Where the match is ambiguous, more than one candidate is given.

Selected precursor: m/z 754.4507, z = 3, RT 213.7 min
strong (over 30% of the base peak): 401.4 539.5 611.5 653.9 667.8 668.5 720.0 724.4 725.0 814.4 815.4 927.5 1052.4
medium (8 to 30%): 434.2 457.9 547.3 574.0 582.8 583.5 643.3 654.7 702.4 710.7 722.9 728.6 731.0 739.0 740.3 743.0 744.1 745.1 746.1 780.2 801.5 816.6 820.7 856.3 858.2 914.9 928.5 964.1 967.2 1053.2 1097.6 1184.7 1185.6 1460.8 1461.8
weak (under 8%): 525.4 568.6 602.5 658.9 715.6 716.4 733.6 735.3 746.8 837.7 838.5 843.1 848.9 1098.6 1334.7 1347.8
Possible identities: {"[+229.1629]-VK[+229.1629]DLYSGLIGPLIVC[+57.0215]R": "99%"}
Formula: C98[13C]8H179N23[15N]2O26S; Monoisotopic mass: 2260.3383 Da; Precursor error: -3.5 ppm; Explained intensity: 60%; Bonds covered: 11 of 15; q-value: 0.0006; From protein: Ceruloplasmin (Cp, P13635); Measured neutral mass: 2260.330 Da; Stretches of unproven order: K2-D3, G10-L12, C15-R16
Ion assignments:
m/z 401.4: b3(2+)
m/z 434.2: y3
m/z 457.9: b4(2+)
m/z 539.5: b5(2+)
m/z 547.3: y4
m/z 582.8: b6(2+)
m/z 611.5: b7(2+)
m/z 658.9: b8-H2O(2+)
m/z 667.8: b8(2+)
m/z 715.6: b9-H2O(2+)
m/z 724.4: b9(2+)
m/z 731.0: y13(2+)
m/z 744.1: b10-H2O(2+)
m/z 801.5: b3 or b11(2+)
m/z 814.4: y7
m/z 815.4: y7 M+1
m/z 848.9: b12-H2O(2+)
m/z 858.2: b12(2+)
m/z 914.9: b13(2+)
m/z 927.5: y8
m/z 928.5: y8 M+1
m/z 964.1: b14(2+)
m/z 967.2: y15(2+)
m/z 1097.6: y10
m/z 1098.6: y10 M+1
m/z 1184.7: y11
m/z 1185.6: y11 M+1
m/z 1334.7: b8
m/z 1347.8: y12
m/z 1460.8: y13
m/z 1461.8: y13 M+1

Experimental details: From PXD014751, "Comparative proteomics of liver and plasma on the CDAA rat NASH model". Taxonomy: Rattus norvegicus. Liver homogenised, or plasma depleted of six abundant proteins; SDS denaturation, TCEP/iodoacetamide, acetone precipitation, trypsin/LysC digest, TMT labelling, high-pH reversed-phase fractionation into 8 fractions; nanoLC C18 75 cm, Orbitrap Fusion Lumos SPS-MS3. Protease: trypsin. MS2 spectra: CID, acquired on Orbitrap Fusion Lumos. Fragment masses are of low resolution, good to about 0.5 m/z.